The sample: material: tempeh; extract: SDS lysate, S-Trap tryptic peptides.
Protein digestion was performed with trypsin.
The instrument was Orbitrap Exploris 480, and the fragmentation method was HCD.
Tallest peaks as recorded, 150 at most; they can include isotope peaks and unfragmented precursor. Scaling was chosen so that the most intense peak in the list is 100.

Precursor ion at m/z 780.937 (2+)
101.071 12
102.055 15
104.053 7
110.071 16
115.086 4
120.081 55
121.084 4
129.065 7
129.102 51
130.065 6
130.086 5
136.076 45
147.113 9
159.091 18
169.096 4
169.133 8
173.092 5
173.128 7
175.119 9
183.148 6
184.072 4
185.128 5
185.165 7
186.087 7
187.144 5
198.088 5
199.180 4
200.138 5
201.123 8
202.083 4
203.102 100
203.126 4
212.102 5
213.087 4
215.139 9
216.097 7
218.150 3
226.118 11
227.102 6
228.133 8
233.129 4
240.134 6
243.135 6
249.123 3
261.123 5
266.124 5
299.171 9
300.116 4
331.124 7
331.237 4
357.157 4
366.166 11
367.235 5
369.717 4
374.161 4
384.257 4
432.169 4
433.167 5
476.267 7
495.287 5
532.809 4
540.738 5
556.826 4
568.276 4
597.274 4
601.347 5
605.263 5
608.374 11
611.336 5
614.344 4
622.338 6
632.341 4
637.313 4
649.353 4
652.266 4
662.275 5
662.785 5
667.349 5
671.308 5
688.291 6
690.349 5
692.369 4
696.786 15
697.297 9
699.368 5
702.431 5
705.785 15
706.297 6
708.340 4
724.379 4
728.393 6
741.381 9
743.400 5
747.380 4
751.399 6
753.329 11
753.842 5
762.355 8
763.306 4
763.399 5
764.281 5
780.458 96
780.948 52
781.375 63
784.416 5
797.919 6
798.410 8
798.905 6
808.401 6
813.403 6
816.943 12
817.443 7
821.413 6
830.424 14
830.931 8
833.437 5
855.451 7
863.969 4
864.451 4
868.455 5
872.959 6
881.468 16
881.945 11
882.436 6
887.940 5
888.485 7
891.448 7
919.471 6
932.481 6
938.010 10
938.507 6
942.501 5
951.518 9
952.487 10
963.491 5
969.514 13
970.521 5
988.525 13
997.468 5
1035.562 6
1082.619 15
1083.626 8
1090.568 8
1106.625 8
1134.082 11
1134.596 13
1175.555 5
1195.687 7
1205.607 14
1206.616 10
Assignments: {"101.071": "immonium Q", "136.076": "immonium Y", "203.102": "y2", "366.166": "y3", "367.235": "b4", "495.287": "b5", "608.374": "b6", "751.399": "PYTLLY internal", "951.518": "b9-H2O", "1082.619": "b10", "1083.626": "b10 isotope"}
Hits:
* LGPVQLPYTLLYPS | moderate, 70%
Measured neutral mass: 1559.859 Da